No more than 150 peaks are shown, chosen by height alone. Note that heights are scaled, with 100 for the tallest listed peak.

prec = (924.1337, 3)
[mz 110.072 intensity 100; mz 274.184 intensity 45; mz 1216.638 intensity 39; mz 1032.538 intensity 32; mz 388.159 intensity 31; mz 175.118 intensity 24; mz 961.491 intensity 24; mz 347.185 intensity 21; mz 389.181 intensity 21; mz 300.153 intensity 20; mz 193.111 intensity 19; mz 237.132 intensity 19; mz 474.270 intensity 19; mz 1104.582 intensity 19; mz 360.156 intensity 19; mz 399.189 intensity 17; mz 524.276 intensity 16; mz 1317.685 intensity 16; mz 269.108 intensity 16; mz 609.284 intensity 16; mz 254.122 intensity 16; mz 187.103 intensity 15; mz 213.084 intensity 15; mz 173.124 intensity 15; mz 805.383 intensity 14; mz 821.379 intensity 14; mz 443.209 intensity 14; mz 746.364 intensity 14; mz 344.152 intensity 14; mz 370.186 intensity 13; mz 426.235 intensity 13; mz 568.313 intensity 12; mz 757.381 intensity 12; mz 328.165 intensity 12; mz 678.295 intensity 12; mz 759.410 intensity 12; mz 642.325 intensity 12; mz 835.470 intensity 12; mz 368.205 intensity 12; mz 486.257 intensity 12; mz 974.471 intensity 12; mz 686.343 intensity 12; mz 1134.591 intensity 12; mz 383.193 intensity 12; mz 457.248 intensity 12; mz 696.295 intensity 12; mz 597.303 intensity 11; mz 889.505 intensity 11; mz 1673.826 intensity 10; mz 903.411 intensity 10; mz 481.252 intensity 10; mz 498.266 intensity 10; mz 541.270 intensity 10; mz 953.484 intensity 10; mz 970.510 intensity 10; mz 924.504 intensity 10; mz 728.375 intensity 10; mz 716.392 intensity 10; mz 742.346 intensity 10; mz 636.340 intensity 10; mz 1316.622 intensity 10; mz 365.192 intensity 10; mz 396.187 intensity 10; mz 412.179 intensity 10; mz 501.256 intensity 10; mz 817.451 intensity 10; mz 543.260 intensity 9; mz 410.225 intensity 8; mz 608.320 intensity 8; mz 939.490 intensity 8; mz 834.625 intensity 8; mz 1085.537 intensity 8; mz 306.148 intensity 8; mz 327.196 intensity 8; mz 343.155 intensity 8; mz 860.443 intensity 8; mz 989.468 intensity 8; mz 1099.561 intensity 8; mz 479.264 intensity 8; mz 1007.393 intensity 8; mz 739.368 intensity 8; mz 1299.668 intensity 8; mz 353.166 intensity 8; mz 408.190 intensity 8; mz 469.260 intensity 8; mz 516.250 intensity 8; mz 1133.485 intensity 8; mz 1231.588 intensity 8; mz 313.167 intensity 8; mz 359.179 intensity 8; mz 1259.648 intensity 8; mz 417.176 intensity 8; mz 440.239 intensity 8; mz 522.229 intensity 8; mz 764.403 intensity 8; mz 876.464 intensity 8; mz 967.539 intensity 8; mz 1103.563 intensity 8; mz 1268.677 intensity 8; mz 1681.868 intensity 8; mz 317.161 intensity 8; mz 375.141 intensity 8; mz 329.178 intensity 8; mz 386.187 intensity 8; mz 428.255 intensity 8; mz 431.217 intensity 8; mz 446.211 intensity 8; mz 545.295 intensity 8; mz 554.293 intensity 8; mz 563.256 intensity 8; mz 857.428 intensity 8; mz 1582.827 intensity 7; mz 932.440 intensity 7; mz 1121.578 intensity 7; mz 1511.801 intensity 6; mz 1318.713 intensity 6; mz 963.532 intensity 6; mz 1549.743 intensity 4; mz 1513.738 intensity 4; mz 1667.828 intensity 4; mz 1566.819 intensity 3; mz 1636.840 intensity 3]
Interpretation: HMHVQIIDDVAGHTLAAASSIEAEVR [99%]
Modified residues: none
Calculated mass: 2769.3868 Da
Precursor error: -2.7 ppm
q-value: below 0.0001
Protein match: Large ribosomal subunit protein uL18 (rplR, Q8NSX6)
Measured neutral mass: 2769.379 Da
Residues whose order the peaks leave open: H1-M2, H3-I6, I7-D8, A18-S20, I21-E22, A23-E24
Annotated peaks: 110.072 -> Imm-H; 175.118 -> y1; 193.111 -> y3-H2O²⁺; 269.108 -> b2; 274.184 -> y2; 300.153 -> int(AEV); 365.192 -> int(HVQ); 388.159 -> b3-H2O; 443.209 -> int(IDDV); 457.248 -> y4-NH3; 474.270 -> y4; 481.252 -> y9²⁺; 716.392 -> y6; 728.375 -> b6-H2O; 746.364 -> b6; 932.440 -> b18-NH3²⁺; 961.491 -> y9; 974.471 -> b8; 1032.538 -> y10; 1085.537 -> y11-H2O; 1103.563 -> y11; 1216.638 -> y12; 1299.668 -> y13-H2O; 1316.622 -> b12; 1317.685 -> y13; 1511.801 -> y15; 1582.827 -> y16; 1667.828 -> b15; 1681.868 -> y17

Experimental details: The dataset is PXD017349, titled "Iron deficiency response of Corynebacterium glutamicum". The biological material was derived from Corynebacterium glutamicum ATCC 13032. Cells disrupted by bead beating; soluble proteins digested in solution with trypsin; ultrafiltered through a 10 kDa filter; nanoLC-MS/MS shotgun (DDA) and SWATH-MS on a TripleTOF 6600. The sample: strain: ATCC 13032; genotype: wild type; material: cells; medium: glucose minimal medium; time: late exponential phase; treatment: regular iron; dose: 36 µM iron. Digestion of the proteins employed trypsin. The experiment used TripleTOF 6600 as its mass spectrometer.